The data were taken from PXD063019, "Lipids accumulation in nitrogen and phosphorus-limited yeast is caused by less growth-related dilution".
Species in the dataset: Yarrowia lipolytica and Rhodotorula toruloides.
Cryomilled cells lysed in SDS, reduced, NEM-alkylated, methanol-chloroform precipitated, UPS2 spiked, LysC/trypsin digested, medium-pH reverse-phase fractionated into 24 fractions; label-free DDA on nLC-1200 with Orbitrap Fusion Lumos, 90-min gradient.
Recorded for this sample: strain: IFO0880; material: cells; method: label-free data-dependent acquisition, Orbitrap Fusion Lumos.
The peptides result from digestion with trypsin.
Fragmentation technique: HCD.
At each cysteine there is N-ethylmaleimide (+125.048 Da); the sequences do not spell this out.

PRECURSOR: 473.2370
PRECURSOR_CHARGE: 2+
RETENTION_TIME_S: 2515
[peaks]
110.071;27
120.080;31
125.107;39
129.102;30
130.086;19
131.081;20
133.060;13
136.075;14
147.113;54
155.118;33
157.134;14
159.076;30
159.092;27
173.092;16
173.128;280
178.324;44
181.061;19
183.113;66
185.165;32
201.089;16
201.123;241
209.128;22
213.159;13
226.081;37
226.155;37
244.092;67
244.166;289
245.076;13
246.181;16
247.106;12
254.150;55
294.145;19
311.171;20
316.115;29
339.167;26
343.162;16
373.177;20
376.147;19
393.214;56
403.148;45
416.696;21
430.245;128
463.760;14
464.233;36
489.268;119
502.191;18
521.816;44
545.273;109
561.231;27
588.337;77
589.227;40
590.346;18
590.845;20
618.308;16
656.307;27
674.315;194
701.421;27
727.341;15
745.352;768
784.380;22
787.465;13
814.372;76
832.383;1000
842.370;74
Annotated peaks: y1 = 147.113, y2 = 244.166, y3 = 430.245, y4 = 545.273, y5 = 674.315, y6 = 745.352, y6 2+ = 373.177, y7 = 832.383, y7 2+ = 416.696, b2 = 201.123, y1-H2O = 129.102, y1-NH3 = 130.086, y2-H2O = 226.155, y5-H2O = 656.307, y6-H2O = 727.341, y7-H2O = 814.372, b2-H2O = 183.113, b3-H2O = 254.150, a2 = 173.128, p-H2O 2+ = 464.233, internal-SA-CO = 131.081, internal-SA = 159.076, internal-AE-CO = 173.092, internal-AE = 201.089, internal-ED = 245.076, internal-AED = 316.115, internal-SAED = 403.148, internal-AEDW = 502.191, immonium W = 159.092
Leading candidate: LSAEDWPK
Certainty: confident, 99%
Modifications: none | Precursor mass error: -1.0 ppm | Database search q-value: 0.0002 | Protein: Prokaryotic-type class I peptide chain release factors domain-containing protein (FGENESH: predicted gene_3.249, A0A0K3CBC7) | Residues: 53-60